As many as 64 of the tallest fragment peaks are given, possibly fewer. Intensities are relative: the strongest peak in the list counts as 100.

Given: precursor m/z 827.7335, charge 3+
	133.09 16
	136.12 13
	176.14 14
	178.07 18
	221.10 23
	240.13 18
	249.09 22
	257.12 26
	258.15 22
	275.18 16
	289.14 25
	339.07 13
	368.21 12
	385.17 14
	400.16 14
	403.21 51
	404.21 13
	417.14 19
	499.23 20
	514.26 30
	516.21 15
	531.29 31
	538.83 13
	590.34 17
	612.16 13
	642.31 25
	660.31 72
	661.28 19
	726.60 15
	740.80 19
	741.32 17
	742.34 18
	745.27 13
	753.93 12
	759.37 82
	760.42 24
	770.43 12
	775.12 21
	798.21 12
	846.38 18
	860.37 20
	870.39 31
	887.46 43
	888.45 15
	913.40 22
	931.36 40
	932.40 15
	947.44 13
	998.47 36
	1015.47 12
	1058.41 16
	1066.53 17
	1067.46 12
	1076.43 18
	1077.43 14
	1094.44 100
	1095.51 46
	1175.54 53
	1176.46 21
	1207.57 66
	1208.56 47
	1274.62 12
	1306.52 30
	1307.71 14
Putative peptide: FTTGNTHTAYIVC(cam)QQVEQGAQK, probability 99%
Modifications: carbamidomethylation on C13
Mass error: +1.3 ppm
Explained intensity: 72%
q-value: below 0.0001
Precursor neutral mass: 2480.179 Da
Marked peaks: 1094.44 b10+, 759.37 y7+ or b7+, 660.31 y6+, 1207.57 b11+, 1175.54 y10+, 403.21 y4+, 1208.56 b11+ M+1, 1095.51 b10+ M+1, 887.46 y8+, 931.36 b9+, 998.47 y9-NH3+, 870.39 y8-NH3+, 531.29 y5+, 514.26 y5-NH3+, 1306.52 b12+, 257.12 y2-H2O+, 642.31 y6-H2O+, 221.10 a2+, 249.09 b2+, 913.40 b9-H2O+, 1176.46 y10+ M+1, 860.37 b8+, 661.28 y6+ M+1, 1076.43 b10-H2O+, 742.34 b7-NH3+ or y7-NH3+, 741.32 b7-H2O+ or y7-H2O+, 1066.53 y19++ or a10+, 275.18 y2+, 888.45 y8+ M+1, 932.40 b9+ M+1, 385.17 y4-H2O+, 1307.71 b12+ M+1, 404.21 y4+ M+1, 745.27 y20+++, 136.12 imm(Y), 1274.62 y11+, 1015.47 y9+

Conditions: Sample from Trichodesmium erythraeum IMS101. Sample details: strain: IMS101. Peptides were generated by digestion with trypsin. The measurements were made on Orbitrap Fusion. Fragment tolerance: 0.5 m/z.